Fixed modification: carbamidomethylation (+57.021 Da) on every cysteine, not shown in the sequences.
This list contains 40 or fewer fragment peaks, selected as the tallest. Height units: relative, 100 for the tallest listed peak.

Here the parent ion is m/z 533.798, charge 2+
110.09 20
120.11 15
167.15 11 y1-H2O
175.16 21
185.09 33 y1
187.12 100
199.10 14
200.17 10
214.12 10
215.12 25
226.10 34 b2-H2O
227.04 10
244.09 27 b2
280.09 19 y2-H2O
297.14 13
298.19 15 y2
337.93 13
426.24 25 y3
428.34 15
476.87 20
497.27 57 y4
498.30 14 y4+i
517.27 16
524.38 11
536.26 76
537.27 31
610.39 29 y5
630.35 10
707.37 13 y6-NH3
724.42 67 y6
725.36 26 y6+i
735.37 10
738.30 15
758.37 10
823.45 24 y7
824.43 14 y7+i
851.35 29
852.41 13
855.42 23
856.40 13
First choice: ENVNLAQIR[Label:13C(6)15N(4)] (99%)
Formula: C38[13C]6H77N11[15N]4O15
Share of listed intensity explained: 43%
Protein's organism: Homo sapiens
Measured neutral mass: 1065.581 Da
Stretches of unproven order: E1-N2

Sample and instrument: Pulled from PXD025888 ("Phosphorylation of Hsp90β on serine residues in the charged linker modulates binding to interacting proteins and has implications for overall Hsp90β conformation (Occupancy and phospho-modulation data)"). Organism: Homo sapiens. The mass spectrometer used for acquisition was Orbitrap Fusion. Fragments were measured at unit resolution, so match them within 0.5 m/z.